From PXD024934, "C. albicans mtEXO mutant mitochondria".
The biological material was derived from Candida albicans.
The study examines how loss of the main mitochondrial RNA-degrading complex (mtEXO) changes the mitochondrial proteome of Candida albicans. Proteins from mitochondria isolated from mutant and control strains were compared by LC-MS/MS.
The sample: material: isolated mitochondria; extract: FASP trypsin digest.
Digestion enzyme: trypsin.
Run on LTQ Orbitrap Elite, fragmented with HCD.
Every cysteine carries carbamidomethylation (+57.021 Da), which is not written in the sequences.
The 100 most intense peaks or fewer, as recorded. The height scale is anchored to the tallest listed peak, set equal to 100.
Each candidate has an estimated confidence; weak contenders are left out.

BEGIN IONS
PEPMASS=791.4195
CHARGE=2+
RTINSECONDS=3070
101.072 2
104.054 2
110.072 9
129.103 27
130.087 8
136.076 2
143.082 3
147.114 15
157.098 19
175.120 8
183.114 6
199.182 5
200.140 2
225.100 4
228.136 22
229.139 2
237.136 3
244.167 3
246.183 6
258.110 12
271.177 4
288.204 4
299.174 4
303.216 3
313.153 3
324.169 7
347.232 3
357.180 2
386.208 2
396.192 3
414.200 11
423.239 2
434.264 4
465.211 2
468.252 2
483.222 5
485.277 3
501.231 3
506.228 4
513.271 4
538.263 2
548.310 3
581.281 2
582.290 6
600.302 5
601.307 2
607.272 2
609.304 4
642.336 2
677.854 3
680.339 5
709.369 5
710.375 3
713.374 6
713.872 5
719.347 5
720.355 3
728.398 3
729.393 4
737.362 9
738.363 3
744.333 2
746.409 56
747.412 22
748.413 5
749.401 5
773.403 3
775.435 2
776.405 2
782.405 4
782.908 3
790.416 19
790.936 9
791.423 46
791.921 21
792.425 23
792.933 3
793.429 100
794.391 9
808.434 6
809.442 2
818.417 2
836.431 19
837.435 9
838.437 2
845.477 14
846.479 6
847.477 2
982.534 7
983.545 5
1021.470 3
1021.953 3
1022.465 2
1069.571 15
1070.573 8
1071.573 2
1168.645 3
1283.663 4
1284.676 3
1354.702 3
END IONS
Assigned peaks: y1 (147.114) | y2 (246.183) | y3 (347.232) | y4 (434.264) | y5 (548.310) | y7 (746.409) | y8 (845.477) | y8 2+ (423.239) | y9 (982.534) | y10 (1069.571) | y11 (1168.645) | y12 (1283.663) | y12 2+ (642.336) | y13 (1354.702) | y13 2+ (677.854) | y14 2+ (713.374) | b2 (157.098) | b3 (228.136) | b4 (299.174) | b5 (414.200) | b6 (513.271) | b7 (600.302) | b8 (737.362) | b9 (836.431) | y1-NH3 (130.087) | y7-H2O (728.398) | b5-H2O (396.192) | b7-H2O (582.290) | b8-H2O (719.347) | b9-H2O (818.417) | b13-H2O 2+ (609.304) | a2 (129.103) | a3 (200.140) | a4 (271.177) | a5 (386.208) | a6 (485.277) | a8 (709.369) | a9 (808.434) | p 2+ (791.423) | int AA (143.082) | int SH (225.100) | int HV (237.136) | int AAD (258.110) | int PTN (313.153) | int VSH (324.169) | int VAAD (357.180) | int PTNST (501.231) | immonium H (110.072) | b3 13C (229.139) | b7 13C (601.307) | a8 13C (710.375) | y14 2+ 13C (713.872) | b8-H2O 13C (720.355) | b8 13C (738.363) | y7 13C (747.412) | y7 13C2 (748.413) | p 2+ 13C (791.921) | p 2+ 13C2 (792.425) | p 2+ 13C3 (792.933) | a9 13C (809.442) | b9 13C (837.435) | b9 13C2 (838.437) | y8 13C (846.479) | y8 13C2 (847.477) | y9 13C (983.545) | y10 13C (1070.573) | y10 13C2 (1071.573) | y12 13C (1284.676)
Hits: {"GVAADVSHVPTNSTVK": "99%"}
Modified residues: none | Elemental formula: C67H112N20O24 | Theoretical neutral mass: 1580.8158 Da | Explained intensity: 70% | Backbone bonds with an ion: 13 of 15 | From protein: Malate dehydrogenase (MDH1-1, Q5AMP4) | Residues: 56-71 | Organism: Candida albicans | Observed mass: 1580.824 Da | Termini: one end was not made by the enzyme | Order not shown by the fragments: G1-V2, P10-T11